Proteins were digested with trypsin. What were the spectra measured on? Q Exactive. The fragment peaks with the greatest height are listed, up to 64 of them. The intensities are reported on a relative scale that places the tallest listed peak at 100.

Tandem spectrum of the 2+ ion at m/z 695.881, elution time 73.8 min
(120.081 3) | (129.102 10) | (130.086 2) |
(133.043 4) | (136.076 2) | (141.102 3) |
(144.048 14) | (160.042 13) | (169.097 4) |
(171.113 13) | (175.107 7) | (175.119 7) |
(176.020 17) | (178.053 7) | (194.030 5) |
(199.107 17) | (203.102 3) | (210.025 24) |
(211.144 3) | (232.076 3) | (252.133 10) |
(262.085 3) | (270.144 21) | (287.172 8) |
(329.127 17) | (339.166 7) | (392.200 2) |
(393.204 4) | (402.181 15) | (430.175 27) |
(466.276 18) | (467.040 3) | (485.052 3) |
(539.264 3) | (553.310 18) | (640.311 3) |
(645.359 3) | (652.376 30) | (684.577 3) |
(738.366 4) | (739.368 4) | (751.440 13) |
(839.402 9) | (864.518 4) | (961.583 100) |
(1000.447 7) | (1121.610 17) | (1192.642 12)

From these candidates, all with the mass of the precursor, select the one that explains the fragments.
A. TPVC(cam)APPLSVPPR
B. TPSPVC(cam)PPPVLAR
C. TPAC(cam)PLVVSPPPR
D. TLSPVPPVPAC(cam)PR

Choose C, TPAC(cam)PLVVSPPPR. b and y ions matched to peaks: 4 for A, 5 for B, 15 for C and 2 for D.

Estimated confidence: 0.99
Matched peaks: 133.043 imm. C(cam); 141.102 internal PA-CO; 169.097 internal PA; 171.113 a2; 175.119 y1; 199.107 b2; 211.144 internal PL; 232.076 internal AC(cam); 252.133 b3-H2O; 270.144 b3; 329.127 internal PAC(cam); 402.181 a4; 430.175 b4; 466.276 y4; 539.264 internal PAC(cam)PL; 553.310 y5; 640.311 b6; 645.359 y12++; 652.376 y6; 739.368 b7; 751.440 y7; 864.518 y8; 961.583 y9; 1121.610 y10; 1192.642 y11